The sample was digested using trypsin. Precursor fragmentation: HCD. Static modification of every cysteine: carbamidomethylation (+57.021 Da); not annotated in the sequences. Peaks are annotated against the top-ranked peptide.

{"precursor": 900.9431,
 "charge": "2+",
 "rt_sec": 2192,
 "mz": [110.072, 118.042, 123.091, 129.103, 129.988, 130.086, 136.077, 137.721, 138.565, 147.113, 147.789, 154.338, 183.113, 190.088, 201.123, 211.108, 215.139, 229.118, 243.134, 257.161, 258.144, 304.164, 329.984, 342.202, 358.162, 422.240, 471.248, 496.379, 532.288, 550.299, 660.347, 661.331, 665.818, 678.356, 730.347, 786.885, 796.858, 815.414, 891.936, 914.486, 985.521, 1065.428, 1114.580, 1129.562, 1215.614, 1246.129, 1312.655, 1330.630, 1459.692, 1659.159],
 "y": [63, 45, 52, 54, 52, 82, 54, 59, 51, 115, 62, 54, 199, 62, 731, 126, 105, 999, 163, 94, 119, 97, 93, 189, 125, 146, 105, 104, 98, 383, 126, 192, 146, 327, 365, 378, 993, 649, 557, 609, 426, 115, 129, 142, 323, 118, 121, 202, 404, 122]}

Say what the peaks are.
y1 147.113, y3 422.240, y4 550.299, y5 678.356, y6 815.414, y7 914.486, y8 985.521, y10 1215.614, y11 1330.630, y11^2 665.818, y12 1459.692, y12^2 730.347, y13^2 786.885, b2 229.118, b3 342.202, b4 471.248, y1-H2O 129.103, y1-NH3 130.086, y2-H2O 257.161, y2-NH3 258.144, y4-H2O 532.288, y5-NH3 661.331, b2-H2O 211.108, a2 201.123, precursor-H2O^2 891.936, int(IE-CO) 215.139, int(IE) 243.134, int(IEN[Deamidated]) 358.162, immonium H 110.072

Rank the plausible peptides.
EVIEN[Deamidated]TEAVHQQFQK (prob. 99%)